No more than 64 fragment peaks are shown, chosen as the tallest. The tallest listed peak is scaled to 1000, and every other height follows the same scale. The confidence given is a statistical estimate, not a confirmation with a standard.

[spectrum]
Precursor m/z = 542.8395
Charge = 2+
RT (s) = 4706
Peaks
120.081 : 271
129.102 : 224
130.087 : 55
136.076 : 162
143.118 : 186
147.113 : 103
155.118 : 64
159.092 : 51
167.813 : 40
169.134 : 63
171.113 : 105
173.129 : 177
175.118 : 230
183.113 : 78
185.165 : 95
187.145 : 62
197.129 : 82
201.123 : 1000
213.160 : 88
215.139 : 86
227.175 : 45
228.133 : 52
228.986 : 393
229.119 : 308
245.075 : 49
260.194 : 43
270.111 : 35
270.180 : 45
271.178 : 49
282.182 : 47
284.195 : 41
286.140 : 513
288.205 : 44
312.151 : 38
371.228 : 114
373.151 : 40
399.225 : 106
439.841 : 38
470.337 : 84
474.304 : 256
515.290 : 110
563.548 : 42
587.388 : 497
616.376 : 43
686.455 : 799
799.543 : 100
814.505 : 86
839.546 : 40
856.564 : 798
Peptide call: DLGLVLSVIR [very strong, 99%]
Modified residues: none; Intensity explained: 67%; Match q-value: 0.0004
Matched peaks:
  175.118 y(1)
  288.205 y(2)
  474.304 y(4)
  587.388 y(5)
  686.455 y(6)
  799.543 y(7)
  856.564 y(8)
  229.119 b(2)
  286.140 b(3)
  399.225 b(4)
  271.178 y(2)-NH3
  839.546 y(8)-NH3
  201.123 a(2)
  371.228 a(4)
  143.118 int. LG-CO
  171.113 int. LG
  185.165 int. LV-CO
  213.160 int. LV
  270.180 int. GLV
  284.195 int. LGL

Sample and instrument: The sample: organism: Metallosphaera javensis; material: whole cells; treatment: none (host monoculture). The peptides result from digestion with trypsin. Instrument and fragmentation method: Orbitrap Exploris 480, HCD.